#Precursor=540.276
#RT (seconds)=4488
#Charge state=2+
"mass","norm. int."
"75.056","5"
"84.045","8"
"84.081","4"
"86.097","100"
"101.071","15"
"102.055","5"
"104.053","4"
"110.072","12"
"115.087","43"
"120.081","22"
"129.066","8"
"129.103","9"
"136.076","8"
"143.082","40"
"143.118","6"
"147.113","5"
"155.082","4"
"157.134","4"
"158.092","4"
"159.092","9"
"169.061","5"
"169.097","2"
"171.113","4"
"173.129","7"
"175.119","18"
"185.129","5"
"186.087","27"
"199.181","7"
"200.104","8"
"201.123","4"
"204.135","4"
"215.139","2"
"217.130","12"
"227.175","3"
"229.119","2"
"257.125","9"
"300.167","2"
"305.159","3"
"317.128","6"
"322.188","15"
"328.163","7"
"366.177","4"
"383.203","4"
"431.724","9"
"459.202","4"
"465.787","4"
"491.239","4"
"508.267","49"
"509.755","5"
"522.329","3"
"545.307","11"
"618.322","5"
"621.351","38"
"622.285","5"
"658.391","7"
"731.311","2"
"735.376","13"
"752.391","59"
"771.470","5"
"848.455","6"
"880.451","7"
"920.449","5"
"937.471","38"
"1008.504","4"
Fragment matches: 86.10 (immonium L/I) | 752.39 (y5) | 508.27 (y3) | 115.09 (a2) | 143.08 (b2) | 621.35 (y4) | 937.47 (y7) | 186.09 (internal GQ) | 120.08 (immonium F) | 175.12 (y1) | 322.19 (y2) | 101.07 (immonium Q) | 159.09 (immonium W) | 257.13 (internal AGQ) | 129.07 (internal AG) | 84.05 (immonium Q-NH3) | 200.10 (b3) | 880.45 (y6) | 328.16 (b4) | 317.13 (internal GQM) | 920.45 (y7-NH3) | 104.05 (immonium M) | 459.20 (b5) | 491.24 (y3-NH3) | 158.09 (y1-NH3) | 1008.50 (y8) | 305.16 (y2-NH3) | 300.17 (a4)
Call: AAGQMIWFR
Assignment confidence: confident
Also possible: none found
Calculated mass: 1078.5382 Da

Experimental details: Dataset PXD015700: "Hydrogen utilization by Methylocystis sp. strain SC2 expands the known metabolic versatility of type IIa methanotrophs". The analysed material came from Methylocystis hydrogenophila. Recorded for this sample: strain: SC2; material: cells. Peptides were produced with trypsin as the protease. Spectrometer: Q Exactive.